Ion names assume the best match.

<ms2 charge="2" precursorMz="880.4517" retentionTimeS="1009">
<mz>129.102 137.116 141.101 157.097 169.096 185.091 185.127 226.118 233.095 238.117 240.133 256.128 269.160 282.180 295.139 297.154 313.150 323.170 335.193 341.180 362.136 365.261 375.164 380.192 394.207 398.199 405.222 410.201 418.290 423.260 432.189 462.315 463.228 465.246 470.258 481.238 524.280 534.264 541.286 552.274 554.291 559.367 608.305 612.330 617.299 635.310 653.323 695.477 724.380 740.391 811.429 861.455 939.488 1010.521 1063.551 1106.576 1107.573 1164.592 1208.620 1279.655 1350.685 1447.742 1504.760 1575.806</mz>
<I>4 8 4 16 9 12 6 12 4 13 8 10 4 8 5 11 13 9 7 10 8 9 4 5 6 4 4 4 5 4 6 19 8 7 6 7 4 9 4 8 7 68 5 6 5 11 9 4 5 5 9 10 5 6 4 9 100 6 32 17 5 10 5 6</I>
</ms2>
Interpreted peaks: 141.101 internal-PA-CO, 157.097 a2, 169.096 internal-PA, 185.091 b2, 185.127 y1, 226.118 internal-PAG, 238.117 b3-H2O, 240.133 internal-PAA, 256.128 b3, 282.180 y2, 295.139 b4-H2O, 297.154 internal-PAQ, 313.150 b4, 323.170 internal-PAGP, 341.180 internal-PAAT, 394.207 internal-PAGPA, 398.199 internal-TPAQ, 410.201 b5, 463.228 b6-H2O, 465.246 internal-PAGPAA, 470.258 y4, 481.238 b6, 524.280 a7, 534.264 b7-H2O, 541.286 y5, 552.274 b7, 554.291 y11^2, 612.330 y6, 635.310 b8-H2O, 653.323 b8, 724.380 y15^2, 740.391 y7, 811.429 y8, 939.488 y9, 1010.521 y10, 1107.573 y11, 1208.620 y12, 1279.655 y13, 1350.685 y14, 1447.742 y15, 1504.760 y16
Assignment: SPAGPAATPAQAQAASTPR[+10.0083]
Probability: 99%
Molecular formula: C67[13C]6H120N20[15N]4O26 | Precursor mass error: +0.0 ppm | Cleavages seen: 16 of 18

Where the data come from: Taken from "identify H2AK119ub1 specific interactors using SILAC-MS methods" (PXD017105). Organism(s): Homo sapiens. Recorded for this sample: strain: HEK293T; material: nuclear extract pull-down; extract: mononucleosome pull-down, in-gel digest; bait: H2AK119ub1 mononucleosome and unmodified H2A mononucleosome mixed. The proteins were cleaved with trypsin. Instrument = Q Exactive; fragmentation = HCD.